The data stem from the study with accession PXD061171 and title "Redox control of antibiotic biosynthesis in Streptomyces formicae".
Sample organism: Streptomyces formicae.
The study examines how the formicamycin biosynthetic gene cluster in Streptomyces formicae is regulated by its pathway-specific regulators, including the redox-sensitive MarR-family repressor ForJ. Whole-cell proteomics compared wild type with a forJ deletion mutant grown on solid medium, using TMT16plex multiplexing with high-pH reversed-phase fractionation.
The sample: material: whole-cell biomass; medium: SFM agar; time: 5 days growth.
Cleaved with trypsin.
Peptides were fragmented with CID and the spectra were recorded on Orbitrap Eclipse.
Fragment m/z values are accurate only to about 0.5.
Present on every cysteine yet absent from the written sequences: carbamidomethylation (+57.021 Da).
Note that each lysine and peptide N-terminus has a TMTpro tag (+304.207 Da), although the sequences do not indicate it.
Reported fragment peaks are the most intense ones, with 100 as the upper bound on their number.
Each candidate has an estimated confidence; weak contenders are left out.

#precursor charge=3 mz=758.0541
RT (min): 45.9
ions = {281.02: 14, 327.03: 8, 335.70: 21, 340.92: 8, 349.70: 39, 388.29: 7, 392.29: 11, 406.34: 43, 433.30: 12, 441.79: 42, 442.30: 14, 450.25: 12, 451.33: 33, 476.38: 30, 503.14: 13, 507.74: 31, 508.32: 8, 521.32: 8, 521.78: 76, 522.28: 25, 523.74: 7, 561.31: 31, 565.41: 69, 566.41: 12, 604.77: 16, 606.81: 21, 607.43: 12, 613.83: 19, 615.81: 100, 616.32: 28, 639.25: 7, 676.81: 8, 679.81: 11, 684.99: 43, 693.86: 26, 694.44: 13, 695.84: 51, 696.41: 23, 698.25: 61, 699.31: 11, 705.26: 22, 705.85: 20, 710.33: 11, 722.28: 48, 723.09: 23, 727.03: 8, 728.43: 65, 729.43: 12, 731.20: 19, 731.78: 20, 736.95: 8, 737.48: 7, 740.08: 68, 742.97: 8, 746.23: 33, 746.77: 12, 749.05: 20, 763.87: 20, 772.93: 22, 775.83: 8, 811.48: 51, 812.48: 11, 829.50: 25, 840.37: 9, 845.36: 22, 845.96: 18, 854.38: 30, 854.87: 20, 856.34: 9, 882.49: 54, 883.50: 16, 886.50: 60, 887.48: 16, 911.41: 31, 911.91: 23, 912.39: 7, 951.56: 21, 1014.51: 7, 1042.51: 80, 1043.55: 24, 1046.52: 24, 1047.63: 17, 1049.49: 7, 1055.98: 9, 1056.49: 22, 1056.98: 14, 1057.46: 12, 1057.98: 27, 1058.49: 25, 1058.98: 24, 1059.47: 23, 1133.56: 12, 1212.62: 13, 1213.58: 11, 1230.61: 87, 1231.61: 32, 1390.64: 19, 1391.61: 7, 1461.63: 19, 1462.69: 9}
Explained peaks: 451.33 y1 +K, 565.41 y2 +N, 728.43 y3 +Y, 829.50 y4 +T, 886.50 y5 +G, 1046.52 y6 +C, 523.74 y6(2+), 1133.56 y7 +S, 1230.61 y8 +P, 615.81 y8(2+), 1390.64 y9 +C, 695.84 y9(2+), 1461.63 y10 +A, 731.20 y10(2+), 856.34 y12(2+) +HI, 433.30 b1 +Q, 561.31 b2 +Q, 698.25 b3 +H, 349.70 b3(2+), 811.48 b4 +I, 406.34 b4(2+), 882.49 b5 +A, 441.79 b5(2+), 1042.51 b6 +C, 521.78 b6(2+), 613.83 b8(2+) +PS, 693.86 b9(2+) +C, 722.28 b10(2+) +G, 772.93 b11(2+) +T, 854.38 b12(2+) +Y, 911.41 b13(2+) +N, 1212.62 y8-18, 604.77 b8-18(2+), 684.99 b9-18(2+), 763.87 b11-18(2+), 845.36 b12-18(2+), 1014.51 a6, 566.41 y2 isotope, 699.31 b3 isotope, 729.43 y3 isotope, 883.50 b5 isotope, 887.48 y5 isotope, 1043.55 b6 isotope, 1047.63 y6 isotope, 1213.58 y8-18 isotope, 1231.61 y8 isotope, 1391.61 y9 isotope, 1462.69 y10 isotope
Proposed peptide: QQHIACPSCGTYNK (99%)
Mods: only the fixed ones
Elemental formula: C84[13C]14H156N24[15N]4O29S2
Theoretical neutral mass: 2271.1386 Da
Explained intensity: 64%
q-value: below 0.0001
Source protein: 50S ribosomal protein L32 (rpmF, A0ABY3WIK4)
Organism: Streptomyces formicae